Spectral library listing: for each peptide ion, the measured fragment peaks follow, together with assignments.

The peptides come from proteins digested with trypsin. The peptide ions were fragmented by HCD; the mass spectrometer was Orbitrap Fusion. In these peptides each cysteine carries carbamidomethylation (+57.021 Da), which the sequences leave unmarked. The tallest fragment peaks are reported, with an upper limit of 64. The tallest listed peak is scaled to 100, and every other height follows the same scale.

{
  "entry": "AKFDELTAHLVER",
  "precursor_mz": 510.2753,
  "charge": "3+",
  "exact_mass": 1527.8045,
  "mz_array": [120.081, 129.066, 129.102, 130.086, 136.076, 143.082, 147.113, 155.118, 157.133, 173.128, 173.387, 175.071, 175.119, 183.113, 185.128, 185.165, 187.071, 187.108, 187.144, 191.118, 200.139, 201.123, 215.139, 217.097, 226.118, 226.155, 228.134, 235.108, 245.077, 262.118, 263.103, 272.171, 304.163, 327.190, 347.208, 362.709, 385.256, 392.145, 403.230, 413.234, 469.774, 486.597, 486.931, 498.341, 501.272, 507.253, 516.313, 525.289, 534.297, 591.808, 643.345, 646.411, 653.373, 656.335, 665.345, 721.390, 724.409, 760.453, 777.426, 809.404, 814.375, 825.456, 938.535, 1067.580],
  "intensity_array": [37, 5, 100, 7, 13, 4, 8, 5, 7, 7, 10, 4, 25, 7, 4, 9, 6, 4, 6, 6, 21, 8, 5, 5, 4, 4, 6, 6, 9, 4, 18, 17, 10, 14, 4, 4, 10, 15, 14, 6, 4, 7, 12, 12, 8, 4, 30, 9, 14, 18, 4, 9, 21, 7, 42, 5, 18, 8, 11, 5, 4, 28, 7, 6],
  "label": ["Imm-F", "", "", "", "", "", "", "", "", "", "", "", "y1", "b2-NH3", "", "", "", "", "int(LT-CO)", "", "b2", "", "int(LT)", "", "", "", "", "int(FD-CO)", "int(DE)", "", "int(FD)", "", "y2", "y5++", "b3", "y6++", "", "int(FDE)", "y3", "y7++", "y8++", "y12+++", "", "", "", "b9++", "y4", "y9-H2O++", "y9++", "y10++", "", "", "y5", "y11-H2O++", "y11++", "", "y6", "", "", "", "", "y7", "y8", "y9"]
}
Chance of being right: 99%